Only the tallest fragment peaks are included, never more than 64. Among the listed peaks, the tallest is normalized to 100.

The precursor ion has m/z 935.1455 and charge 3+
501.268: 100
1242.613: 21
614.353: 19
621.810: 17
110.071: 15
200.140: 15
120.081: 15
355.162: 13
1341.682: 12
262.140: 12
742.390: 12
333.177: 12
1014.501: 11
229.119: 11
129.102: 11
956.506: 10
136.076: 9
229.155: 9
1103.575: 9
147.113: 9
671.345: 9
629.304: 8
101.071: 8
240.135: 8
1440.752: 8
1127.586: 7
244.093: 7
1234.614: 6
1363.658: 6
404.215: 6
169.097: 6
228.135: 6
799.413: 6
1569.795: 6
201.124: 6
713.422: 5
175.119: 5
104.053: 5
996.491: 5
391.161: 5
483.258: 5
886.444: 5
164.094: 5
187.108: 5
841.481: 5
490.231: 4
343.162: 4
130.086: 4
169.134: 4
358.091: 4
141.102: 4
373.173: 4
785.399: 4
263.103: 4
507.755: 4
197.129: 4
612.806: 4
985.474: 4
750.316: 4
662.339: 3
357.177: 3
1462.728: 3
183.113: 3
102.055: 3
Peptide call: GTVYHALGSQIDVVEMFDQVIPAADK
How sure: 90%
Molecular formula: C125H195N31O40S; Calculated mass: 2802.3898 Da; Intensity explained: 92%; Bonds covered: 20 of 25; Specificity: one end was not made by the enzyme; Order taken from the database: G1-A6
Assigned peaks:
501.268: 100 (y5)
1242.613: 21 (b12)
614.353: 19 (y6)
621.810: 17 (b12++)
110.071: 15 (imm(H))
200.140: 15 (int. QV-CO)
120.081: 15 (imm(F))
355.162: 13 (int. PAAD)
1341.682: 12 (b13)
262.140: 12 (y2)
742.390: 12 (b7)
333.177: 12 (y3)
1014.501: 11 (b10)
229.119: 11 (int. ID)
129.102: 11 (y1-H2O)
956.506: 10 (y9)
136.076: 9 (imm(Y))
229.155: 9 (?)
1103.575: 9 (y10)
147.113: 9 (y1)
671.345: 9 (b13++)
629.304: 8 (b6)
101.071: 8 (imm(Q))
240.135: 8 (b3-H2O)
1440.752: 8 (b14)
1127.586: 7 (b11)
244.093: 7 (int. DQ)
1234.614: 6 (y11)
1363.658: 6 (y12)
404.215: 6 (y4)
169.097: 6 (int. PA)
228.135: 6 (int. QV)
799.413: 6 (b8)
1569.795: 6 (b15)
201.124: 6 (int. TV)
713.422: 5 (y7)
175.119: 5 (?)
104.053: 5 (imm(M))
996.491: 5 (b10-H2O)
391.161: 5 (int. FDQ)
483.258: 5 (y5-H2O)
886.444: 5 (b9)
164.094: 5 (?)
187.108: 5 (?)
841.481: 5 (y8)
490.231: 4 (int. FDQV)
343.162: 4 (int. DQV)
130.086: 4 (y1-NH3)
169.134: 4 (?)
358.091: 4 (?)
141.102: 4 (int. PA-CO)
373.173: 4 (?)
785.399: 4 (b15++)
263.103: 4 (int. FD)
507.755: 4 (b10++)
197.129: 4 (?)
612.806: 4 (b12-H2O++)
985.474: 4 (?)
750.316: 4 (?)
662.339: 3 (b13-H2O++)
357.177: 3 (int. QID)
1462.728: 3 (y13)
183.113: 3 (int. TV-H2O)
102.055: 3 (imm(E))

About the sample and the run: The digest was prepared with trypsin. How were the ions fragmented? By HCD.